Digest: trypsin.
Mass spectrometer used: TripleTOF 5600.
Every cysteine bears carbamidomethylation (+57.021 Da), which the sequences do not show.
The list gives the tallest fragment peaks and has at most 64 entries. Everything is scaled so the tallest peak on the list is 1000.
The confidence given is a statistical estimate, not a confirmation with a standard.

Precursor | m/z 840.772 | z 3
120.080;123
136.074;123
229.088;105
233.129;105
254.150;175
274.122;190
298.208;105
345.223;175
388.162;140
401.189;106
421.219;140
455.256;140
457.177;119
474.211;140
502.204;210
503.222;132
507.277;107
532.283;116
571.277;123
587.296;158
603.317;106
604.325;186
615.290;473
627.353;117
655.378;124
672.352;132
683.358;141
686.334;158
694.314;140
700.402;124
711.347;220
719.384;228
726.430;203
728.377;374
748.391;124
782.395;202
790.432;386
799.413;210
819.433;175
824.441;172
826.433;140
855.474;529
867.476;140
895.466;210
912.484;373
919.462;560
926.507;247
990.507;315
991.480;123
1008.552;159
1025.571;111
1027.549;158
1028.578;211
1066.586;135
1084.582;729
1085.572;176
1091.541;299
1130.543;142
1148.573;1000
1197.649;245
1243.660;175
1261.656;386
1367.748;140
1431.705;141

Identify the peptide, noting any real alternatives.
ICNNLLLAISM[+15.9949]IGTAEAM[+15.9949]NLGIR, very high

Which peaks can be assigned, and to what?
y11 1148.573
y8 919.462
b5 615.290
y7 790.432
y12 1261.656
b6 728.377
b8 912.484
y9 990.507
y10 1091.541
y9-CH4SO 926.507
y12-CH4SO 1197.649
y6 719.384
b6-NH3 711.347
b4 502.204
b8-NH3 895.466
b2 274.122
y3 345.223
precursor-CH4SO+++ 819.433
y12-H2O 1243.660
b7-NH3 824.441
b9-NH3 1008.552
a5 587.296
y10-CH4SO 1027.549
y11-H2O 1130.543
b3 388.162
a4 474.211
b9 1025.571

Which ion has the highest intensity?
The ion y11 gives the peak at m/z 1148.573; it corresponds to the last 11 residues (GTAEAMNLGIR), charge 1+.

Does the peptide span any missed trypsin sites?
There are none.

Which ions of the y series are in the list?
y3, y6, y7, y8, y9, y10, y11 and y12.